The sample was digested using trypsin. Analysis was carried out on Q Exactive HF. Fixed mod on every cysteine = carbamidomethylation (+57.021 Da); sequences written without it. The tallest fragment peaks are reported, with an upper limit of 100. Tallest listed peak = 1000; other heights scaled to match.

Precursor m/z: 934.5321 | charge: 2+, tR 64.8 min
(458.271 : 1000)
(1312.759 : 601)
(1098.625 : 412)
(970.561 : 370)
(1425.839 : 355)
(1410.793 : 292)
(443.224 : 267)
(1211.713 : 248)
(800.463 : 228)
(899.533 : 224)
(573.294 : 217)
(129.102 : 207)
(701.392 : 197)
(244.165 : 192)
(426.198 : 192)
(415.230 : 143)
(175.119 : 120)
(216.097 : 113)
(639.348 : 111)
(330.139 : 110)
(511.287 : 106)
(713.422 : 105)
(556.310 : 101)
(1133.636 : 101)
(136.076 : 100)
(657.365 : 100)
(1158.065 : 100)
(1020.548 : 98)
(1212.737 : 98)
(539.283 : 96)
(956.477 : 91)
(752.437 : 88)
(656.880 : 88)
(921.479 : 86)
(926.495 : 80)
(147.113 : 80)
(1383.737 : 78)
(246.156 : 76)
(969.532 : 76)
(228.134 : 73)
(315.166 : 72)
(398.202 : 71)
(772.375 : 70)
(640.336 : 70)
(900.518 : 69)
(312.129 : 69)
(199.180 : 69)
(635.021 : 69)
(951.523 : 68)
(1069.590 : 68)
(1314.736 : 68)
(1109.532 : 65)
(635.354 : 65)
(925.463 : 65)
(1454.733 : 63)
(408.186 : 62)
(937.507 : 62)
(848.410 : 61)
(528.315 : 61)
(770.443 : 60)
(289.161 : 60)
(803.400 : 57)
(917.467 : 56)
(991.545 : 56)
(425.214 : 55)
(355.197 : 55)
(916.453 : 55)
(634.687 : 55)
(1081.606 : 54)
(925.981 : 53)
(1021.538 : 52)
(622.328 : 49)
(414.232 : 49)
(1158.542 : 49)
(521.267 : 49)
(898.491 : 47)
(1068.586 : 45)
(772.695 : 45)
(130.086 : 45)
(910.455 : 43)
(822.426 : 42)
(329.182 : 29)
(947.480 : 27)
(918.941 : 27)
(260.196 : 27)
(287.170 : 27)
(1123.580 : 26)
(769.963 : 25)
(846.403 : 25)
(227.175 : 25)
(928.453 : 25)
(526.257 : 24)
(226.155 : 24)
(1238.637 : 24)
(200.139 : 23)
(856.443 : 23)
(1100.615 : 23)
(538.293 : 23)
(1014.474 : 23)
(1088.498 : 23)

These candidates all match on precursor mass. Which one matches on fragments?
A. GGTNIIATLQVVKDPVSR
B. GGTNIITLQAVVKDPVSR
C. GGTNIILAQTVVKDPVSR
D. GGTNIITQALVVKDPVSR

B fits best.

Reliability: very strong
What each peak is: y1 (175.12); int(II-CO) (199.18); int(NI-CO) (200.14); b3 (216.10); int(II) (227.18); int(NI) (228.13); b4-H2O (312.13); int(TNI) (329.18); b4 (330.14); int(TLQA) (414.23); a5 (415.23); b5-H2O (425.21); b5-NH3 (426.20); b5 (443.22); y4 (458.27); a6 (528.32); b6-H2O (538.29); b6-NH3 (539.28); b6 (556.31); y5 (573.29); b7-H2O (639.35); b7-NH3 (640.34); y12²⁺ (656.88); b7 (657.37); y6 (701.39); y13²⁺ (713.42); b8-H2O (752.44); y14²⁺ (769.96); b8 (770.44); y7 (800.46); b9 (898.49); y8 (899.53); b10-H2O (951.52); b10 (969.53); y9 (970.56); b11 (1068.59); y10-NH3 (1081.61); y10 (1098.63); y11 (1211.71); y12 (1312.76); b14 (1410.79); y13 (1425.84)